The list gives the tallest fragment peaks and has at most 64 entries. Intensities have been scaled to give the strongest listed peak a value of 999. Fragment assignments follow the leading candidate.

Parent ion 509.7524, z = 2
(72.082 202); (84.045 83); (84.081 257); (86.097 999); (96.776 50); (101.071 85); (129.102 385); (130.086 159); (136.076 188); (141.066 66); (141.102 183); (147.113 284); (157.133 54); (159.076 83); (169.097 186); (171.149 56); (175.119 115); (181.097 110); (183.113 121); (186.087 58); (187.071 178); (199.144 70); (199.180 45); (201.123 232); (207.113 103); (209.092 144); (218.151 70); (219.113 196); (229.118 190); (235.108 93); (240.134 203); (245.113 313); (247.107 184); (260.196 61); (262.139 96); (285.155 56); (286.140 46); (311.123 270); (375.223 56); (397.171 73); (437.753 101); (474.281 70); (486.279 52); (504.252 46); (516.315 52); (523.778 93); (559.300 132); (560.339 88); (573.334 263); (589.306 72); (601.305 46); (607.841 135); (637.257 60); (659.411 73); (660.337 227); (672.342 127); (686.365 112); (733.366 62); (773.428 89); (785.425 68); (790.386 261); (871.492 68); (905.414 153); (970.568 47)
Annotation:
* 84.045 = imm(Q-NH3)
* 84.081 = imm(K-NH3)
* 86.097 = imm(L/I)
* 101.071 = imm(Q)
* 129.102 = y1-H2O
* 130.086 = y1-NH3
* 147.113 = y1
* 186.087 = internal GGA
* 201.123 = a2
* 229.118 = b2
* 260.196 = y2
* 286.140 = b3
* 516.315 = y5
* 573.334 = y6
* 733.366 = y7
* 790.386 = y8
* 905.414 = y9
Possible identities:
* LDGC[Carbamidomethyl]GGAQLK | high
Modified residues: carbamidomethylation on C4
Calculated mass: 1017.4913 Da
Precursor mass error: -1.1 ppm
Matched intensity: 41%
Precursor neutral mass: 1017.490 Da
Order not fixed by the main ion series: G6-Q8

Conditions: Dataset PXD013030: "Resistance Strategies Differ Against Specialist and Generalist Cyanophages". Conditions of this sample: organism: Synechococcus; treatment: cyanophage infection. Digestion enzyme: trypsin. Which instrument and fragmentation? Q Exactive and HCD.